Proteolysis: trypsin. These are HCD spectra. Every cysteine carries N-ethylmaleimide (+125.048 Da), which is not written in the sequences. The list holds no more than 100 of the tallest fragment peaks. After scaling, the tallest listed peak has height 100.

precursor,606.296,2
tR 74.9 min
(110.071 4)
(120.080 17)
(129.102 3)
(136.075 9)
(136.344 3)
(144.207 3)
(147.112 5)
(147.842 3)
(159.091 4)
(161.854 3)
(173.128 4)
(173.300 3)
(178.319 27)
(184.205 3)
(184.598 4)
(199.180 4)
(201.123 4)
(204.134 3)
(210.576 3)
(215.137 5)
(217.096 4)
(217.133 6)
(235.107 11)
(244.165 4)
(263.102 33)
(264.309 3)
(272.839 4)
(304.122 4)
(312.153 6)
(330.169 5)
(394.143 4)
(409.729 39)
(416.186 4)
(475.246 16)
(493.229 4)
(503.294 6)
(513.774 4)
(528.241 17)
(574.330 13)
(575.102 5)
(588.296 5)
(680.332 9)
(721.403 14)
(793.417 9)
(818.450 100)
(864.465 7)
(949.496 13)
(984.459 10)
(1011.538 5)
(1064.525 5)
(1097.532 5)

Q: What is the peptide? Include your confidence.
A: {"FDMPFAQLSR": 0.99}

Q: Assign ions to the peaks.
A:
ion	m/z
y7+	818.450
y7++	409.729
b2+	263.102
F immonium	120.080
y8++	475.246
y6+	721.403
y5+	574.330
y8+	949.496
a2+	235.107
y4+	503.294
y9+	1064.525
b3+	394.143
internal LS-CO	173.128
internal LS	201.123

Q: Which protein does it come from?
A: Eukaryotic translation initiation factor 3 subunit L (FGENESH: predicted gene_7.194, A0A0K3CG87, Rhodotorula toruloides), residues 1329 to 1338 (other genes whose proteins hold it: 1).

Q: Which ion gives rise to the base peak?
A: At m/z 818.450: y7+, corresponding to the last 7 residues (PFAQLSR), charge 1+.

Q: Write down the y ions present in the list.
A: y4, y5, y6, y7, y8 and y9.